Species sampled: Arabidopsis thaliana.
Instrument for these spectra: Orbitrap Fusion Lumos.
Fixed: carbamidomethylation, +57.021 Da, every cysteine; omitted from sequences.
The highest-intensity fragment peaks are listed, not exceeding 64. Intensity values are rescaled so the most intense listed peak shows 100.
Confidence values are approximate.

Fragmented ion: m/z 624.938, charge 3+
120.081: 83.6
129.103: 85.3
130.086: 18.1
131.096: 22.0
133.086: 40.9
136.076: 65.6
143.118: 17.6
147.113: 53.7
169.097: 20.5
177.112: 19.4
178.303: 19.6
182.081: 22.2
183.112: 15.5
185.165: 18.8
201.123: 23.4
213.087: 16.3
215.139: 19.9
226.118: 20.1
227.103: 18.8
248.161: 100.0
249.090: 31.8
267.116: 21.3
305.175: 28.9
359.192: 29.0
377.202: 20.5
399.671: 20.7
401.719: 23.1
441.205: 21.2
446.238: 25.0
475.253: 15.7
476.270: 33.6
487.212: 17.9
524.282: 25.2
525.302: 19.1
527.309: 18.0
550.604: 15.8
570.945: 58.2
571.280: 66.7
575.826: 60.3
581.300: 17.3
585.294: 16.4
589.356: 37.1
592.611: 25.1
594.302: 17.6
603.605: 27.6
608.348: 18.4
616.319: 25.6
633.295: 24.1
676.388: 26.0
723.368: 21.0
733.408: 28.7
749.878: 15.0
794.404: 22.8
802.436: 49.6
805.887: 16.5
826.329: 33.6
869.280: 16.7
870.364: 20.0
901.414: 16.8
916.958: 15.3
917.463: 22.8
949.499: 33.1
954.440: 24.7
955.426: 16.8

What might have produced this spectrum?
M(ox)EEKEYFS(ph)GSLVETK (0.99)

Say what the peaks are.
* 248.161 = y2
* 129.103 = y1-H2O
* 120.081 = F immonium
* 136.076 = Y immonium
* 147.113 = y1
* 802.436 = y8-H3PO4
* 589.356 = y5
* 476.270 = y4
* 826.329 = b6
* 949.499 = y9-H3PO4
* 249.090 = a2
* 359.192 = y3-H2O
* 733.408 = y7
* 603.605 = precursor-CH4SO^3+
* 676.388 = y6
* 401.719 = y8-H3PO4^2+
* 377.202 = y3
* 130.086 = y1-NH3
* 213.087 = b2-CH4SO
* 475.253 = y9-H3PO4^2+
* 749.878 = y13-H3PO4^2+

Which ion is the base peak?
m/z 248.161 is labelled y2, which refers to the last 2 residues (TK), charge 1+.

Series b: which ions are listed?
b6.

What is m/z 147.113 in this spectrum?
m/z 147.113 is labelled y1, which refers to the last residue (K), charge 1+.